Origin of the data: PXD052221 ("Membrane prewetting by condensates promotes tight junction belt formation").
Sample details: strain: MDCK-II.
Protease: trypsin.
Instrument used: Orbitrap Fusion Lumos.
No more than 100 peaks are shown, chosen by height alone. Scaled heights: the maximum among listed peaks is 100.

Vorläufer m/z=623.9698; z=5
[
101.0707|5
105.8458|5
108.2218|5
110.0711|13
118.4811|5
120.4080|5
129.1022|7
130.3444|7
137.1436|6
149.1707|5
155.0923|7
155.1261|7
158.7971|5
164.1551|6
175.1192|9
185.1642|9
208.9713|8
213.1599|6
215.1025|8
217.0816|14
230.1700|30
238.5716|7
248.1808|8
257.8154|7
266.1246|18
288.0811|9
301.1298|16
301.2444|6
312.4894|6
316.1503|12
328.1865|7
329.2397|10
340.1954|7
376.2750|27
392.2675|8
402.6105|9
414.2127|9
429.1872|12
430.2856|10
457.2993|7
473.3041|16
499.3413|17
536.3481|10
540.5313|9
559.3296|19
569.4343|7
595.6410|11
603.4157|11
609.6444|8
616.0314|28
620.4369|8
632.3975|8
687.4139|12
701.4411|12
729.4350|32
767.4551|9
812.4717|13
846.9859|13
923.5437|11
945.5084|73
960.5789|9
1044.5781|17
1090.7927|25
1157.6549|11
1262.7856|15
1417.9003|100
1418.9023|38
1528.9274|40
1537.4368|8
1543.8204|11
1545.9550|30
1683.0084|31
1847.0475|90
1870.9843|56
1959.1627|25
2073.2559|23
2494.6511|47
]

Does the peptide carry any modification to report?
Yes. Present: a TMT 6/10/11-plex tag on the N-terminus, a TMT 6/10/11-plex tag on K17, a TMT 6/10/11-plex tag on K18 and a TMT 6/10/11-plex tag on K19.

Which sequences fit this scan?
(tmt)-VTEGLTDVILYHQPDDK(tmt)K(tmt)K(tmt)
Match probability: 99%
Next best: n/a

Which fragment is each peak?
101.0707 = immonium Q, 110.0711 = immonium H, 185.1642 = internal-VI-CO, 213.1599 = internal-VI, 215.1025 = internal-DV, 217.0816 = internal-TD, 230.1700 = tag ion, 266.1246 = internal-HQ, 301.1298 = internal-YH, 301.2444 = a1, 316.1503 = internal-TDV, 328.1865 = internal-DVI, 329.2397 = b1, 376.2750 = y1, 402.6105 = y4+++, 414.2127 = internal-LYH, 429.1872 = internal-YHQ, 430.2856 = b2, 473.3041 = y6+++, 559.3296 = b3, 603.4157 = y4++, 616.0314 = y9+++, 701.4411 = a5, 729.4350 = b5, 812.4717 = b6-H2O, 923.5437 = y9++, 945.5084 = b7, 1044.5781 = b8, 1090.7927 = y3, 1157.6549 = b9, 1417.9003 = y6, 1418.9023 = y6 isotope, 1528.9274 = y7-NH3, 1545.9550 = y7, 1683.0084 = y8, 1959.1627 = y10

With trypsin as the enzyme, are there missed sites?
The chain stayed uncut after K17 and K18, which makes 2.